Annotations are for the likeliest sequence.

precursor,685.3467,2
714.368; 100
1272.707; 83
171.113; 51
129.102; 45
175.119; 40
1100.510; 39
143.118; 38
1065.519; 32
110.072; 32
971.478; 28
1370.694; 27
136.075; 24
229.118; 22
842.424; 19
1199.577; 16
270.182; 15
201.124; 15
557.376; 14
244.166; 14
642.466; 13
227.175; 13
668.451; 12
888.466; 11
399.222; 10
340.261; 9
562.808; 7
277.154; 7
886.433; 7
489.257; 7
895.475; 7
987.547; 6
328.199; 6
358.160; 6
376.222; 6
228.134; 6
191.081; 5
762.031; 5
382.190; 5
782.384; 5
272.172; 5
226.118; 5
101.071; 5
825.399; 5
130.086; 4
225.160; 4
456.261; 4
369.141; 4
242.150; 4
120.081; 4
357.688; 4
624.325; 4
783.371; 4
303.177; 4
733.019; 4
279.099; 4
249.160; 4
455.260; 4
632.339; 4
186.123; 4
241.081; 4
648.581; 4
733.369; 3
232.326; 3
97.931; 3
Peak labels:
- 101.071: Imm-Q
- 143.118: a2
- 171.113: b2
- 175.119: y1
- 201.124: internal-VE-CO
- 226.118: internal-QP
- 229.118: internal-VE
- 270.182: b3
- 303.177: y2
- 357.688: y5^2+
- 358.160: internal-VEE
- 399.222: b4
- 489.257: y3
- 714.368: y5
- 825.399: y6-NH3
- 842.424: y6
- 971.478: y7
- 1100.510: y8
- 1199.577: y9
Top hit: AVVEEQPQWQR (99%)
Mods: none | Theoretical neutral mass: 1368.6786 Da | Bonds covered: 8 of 10 | From protein: Acetylserotonin O-methyltransferase (NEMVEDRAFT_v1g191334, A7SMH0) | Species: Nematostella vectensis | Observed mass: 1368.679 Da | Order not shown by the fragments: A1-V2, P7-Q8

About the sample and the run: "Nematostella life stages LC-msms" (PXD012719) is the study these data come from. Biological source: Nematostella vectensis. The proteins had been digested by trypsin. Instrument: Q Exactive. Charge deconvolution was applied to those fragments whose charge was readable.